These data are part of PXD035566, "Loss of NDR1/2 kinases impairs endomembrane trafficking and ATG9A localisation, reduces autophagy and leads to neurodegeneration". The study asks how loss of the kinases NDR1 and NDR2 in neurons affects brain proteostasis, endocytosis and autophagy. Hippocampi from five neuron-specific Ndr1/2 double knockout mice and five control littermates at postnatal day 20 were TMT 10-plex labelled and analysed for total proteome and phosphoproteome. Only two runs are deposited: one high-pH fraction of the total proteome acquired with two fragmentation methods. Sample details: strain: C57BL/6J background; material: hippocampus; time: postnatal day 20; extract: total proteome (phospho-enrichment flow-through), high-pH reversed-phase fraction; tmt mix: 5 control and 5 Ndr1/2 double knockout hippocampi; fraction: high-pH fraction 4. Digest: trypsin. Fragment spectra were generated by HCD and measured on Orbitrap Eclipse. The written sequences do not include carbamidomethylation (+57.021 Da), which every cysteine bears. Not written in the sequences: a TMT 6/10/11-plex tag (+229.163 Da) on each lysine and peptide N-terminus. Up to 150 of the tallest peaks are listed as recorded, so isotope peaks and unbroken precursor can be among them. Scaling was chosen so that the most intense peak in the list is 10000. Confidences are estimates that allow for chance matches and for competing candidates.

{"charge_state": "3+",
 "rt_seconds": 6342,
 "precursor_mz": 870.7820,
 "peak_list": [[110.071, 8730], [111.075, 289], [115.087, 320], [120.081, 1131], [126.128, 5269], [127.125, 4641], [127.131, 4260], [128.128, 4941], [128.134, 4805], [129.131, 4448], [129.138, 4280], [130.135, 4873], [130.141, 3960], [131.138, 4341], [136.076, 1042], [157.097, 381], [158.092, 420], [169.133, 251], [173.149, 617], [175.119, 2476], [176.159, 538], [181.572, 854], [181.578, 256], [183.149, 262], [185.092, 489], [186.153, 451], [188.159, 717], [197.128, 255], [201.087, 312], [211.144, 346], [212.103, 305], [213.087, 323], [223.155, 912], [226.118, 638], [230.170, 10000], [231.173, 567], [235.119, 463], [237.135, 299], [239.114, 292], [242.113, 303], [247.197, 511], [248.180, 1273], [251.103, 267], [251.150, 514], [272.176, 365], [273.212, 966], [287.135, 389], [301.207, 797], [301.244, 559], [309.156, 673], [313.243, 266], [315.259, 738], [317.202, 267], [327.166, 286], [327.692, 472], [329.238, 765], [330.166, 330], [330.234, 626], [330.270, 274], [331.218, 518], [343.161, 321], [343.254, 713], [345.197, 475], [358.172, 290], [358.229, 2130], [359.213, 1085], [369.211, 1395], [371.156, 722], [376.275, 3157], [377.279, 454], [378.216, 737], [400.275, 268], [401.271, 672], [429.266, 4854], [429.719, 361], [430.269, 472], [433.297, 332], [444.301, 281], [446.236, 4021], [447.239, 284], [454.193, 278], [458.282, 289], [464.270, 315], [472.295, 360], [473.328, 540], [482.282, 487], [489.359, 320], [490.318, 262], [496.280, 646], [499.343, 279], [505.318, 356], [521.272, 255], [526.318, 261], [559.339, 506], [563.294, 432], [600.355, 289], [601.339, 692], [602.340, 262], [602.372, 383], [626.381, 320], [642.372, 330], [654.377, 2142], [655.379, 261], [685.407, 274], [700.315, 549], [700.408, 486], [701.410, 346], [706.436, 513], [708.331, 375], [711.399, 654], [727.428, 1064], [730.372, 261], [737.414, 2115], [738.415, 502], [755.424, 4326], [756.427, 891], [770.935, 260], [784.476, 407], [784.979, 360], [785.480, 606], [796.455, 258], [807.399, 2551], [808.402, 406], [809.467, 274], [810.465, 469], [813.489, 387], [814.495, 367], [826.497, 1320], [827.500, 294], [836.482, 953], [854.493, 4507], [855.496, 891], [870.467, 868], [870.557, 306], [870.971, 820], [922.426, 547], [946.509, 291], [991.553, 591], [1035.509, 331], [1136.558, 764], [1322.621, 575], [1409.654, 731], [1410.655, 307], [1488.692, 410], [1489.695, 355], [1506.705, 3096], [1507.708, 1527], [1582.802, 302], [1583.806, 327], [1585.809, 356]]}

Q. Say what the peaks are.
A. 175.119 y1 +R, 446.236 y4 +AAE, 708.331 y6 +FD, 807.399 y7 +V, 922.426 y8 +D, 1035.509 y9 +L, 1136.558 y10 +T, 1322.621 y12 +GE, 1409.654 y13 +S, 1506.705 y14 +P, 358.229 b1 +Q, 429.266 b2 +A, 526.318 b3 +P, 654.377 b4 +Q, 755.424 b5 +T, 854.493 b6 +V, 991.553 b7 +H, 496.280 b7^2, 158.092 y1-NH3, 287.135 y2-NH3, 358.172 y3-NH3, 1488.692 y14-H2O, 737.414 b5-H2O, 836.482 b6-H2O, 330.234 a1, 401.271 a2, 626.381 a4, 727.428 a5, 826.497 a6, 157.097 int(PS-CO), 183.149 int(LP-CO), 185.092 int(PS), 201.087 int(AE), 211.144 int(LP), 223.155 int(HL-CO), 226.118 int(PQ), 237.135 int(VH), 242.113 int(PSG), 251.150 int(HL), 309.156 int(PQT-H2O), 327.166 int(PQT), 330.166 int(TLD), 371.156 int(PSGE), 563.294 int(PQTVH), 110.071 immonium H, 120.081 immonium F, 230.170 whole tag, 126.128 reporter, 127.125 reporter, 127.131 reporter, 128.128 reporter, 128.134 reporter, 129.131 reporter, 129.138 reporter, 130.135 reporter, 130.141 reporter, 131.138 reporter, 111.075 immonium H 13C, 231.173 whole tag 13C, 430.269 b2 13C, 447.239 y4 13C, 655.379 b4 13C, 738.415 b5-H2O 13C, 756.427 b5 13C, 808.402 y7 13C, 827.500 a6 13C, 855.496 b6 13C, 1410.655 y13 13C, 1489.695 y14-H2O 13C, 1507.708 y14 13C

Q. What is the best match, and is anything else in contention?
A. QAPQTVHLPSGETLDVFDAAER
Confidence: 0.99

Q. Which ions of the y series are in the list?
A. y1, y4, y6, y7, y8, y9, y10, y12, y13 and y14.

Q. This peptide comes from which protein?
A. Cytoplasmic aconitate hydratase (Aco1, P28271), residues 737 to 758.

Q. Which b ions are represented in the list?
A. b1, b2, b3, b4, b5, b6 and b7.

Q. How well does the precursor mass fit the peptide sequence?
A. The theoretical m/z is 870.7836, which gives an error of -1.8 ppm.